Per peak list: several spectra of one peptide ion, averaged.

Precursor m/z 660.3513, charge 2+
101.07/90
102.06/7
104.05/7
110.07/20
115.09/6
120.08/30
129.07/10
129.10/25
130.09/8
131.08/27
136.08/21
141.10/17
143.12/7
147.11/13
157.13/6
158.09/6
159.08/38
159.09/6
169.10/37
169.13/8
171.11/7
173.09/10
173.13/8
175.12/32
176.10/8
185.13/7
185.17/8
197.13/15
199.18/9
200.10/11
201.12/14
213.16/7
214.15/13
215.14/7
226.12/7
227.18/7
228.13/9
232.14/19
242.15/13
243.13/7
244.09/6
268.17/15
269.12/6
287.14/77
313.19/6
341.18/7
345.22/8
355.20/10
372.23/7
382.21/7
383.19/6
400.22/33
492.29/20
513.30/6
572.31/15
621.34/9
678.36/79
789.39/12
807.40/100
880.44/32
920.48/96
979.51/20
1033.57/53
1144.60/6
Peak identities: {"807.40": "y7", "920.48": "y8", "101.07": "imm(Q)", "678.36": "y6", "287.14": "b3", "1033.57": "y9", "159.08": "b2", "400.22": "b4", "175.12": "y1", "120.08": "imm(F)", "131.08": "a2", "492.29": "y4", "232.14": "y2", "572.31": "y10-H2O 2+", "214.15": "int. QL-CO", "242.15": "int. QL", "789.39": "y7-H2O", "200.10": "int. AQ", "621.34": "y5", "199.18": "int. LL-CO", "345.22": "y3", "215.14": "int. LE-CO", "143.12": "int. LG-CO", "372.23": "a4", "171.11": "int. LG", "243.13": "int. LE", "382.21": "b4-H2O", "227.18": "int. LL", "102.06": "imm(E)", "269.12": "b3-H2O", "313.19": "int. AQL", "1144.60": "y10-NH3", "513.30": "b5", "158.09": "y1-NH3", "383.19": "b4-NH3"}
Peptide matches:
- SAQLLEGEFLGR - 0.99
Modifications: none
Chemical formula: C58H94N16O19
Share of listed intensity explained: 70%
Bond coverage: 10 of 11
Stretches of unproven order: S1-A2

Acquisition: This sample is of Escherichia coli origin. Fragmentation: HCD.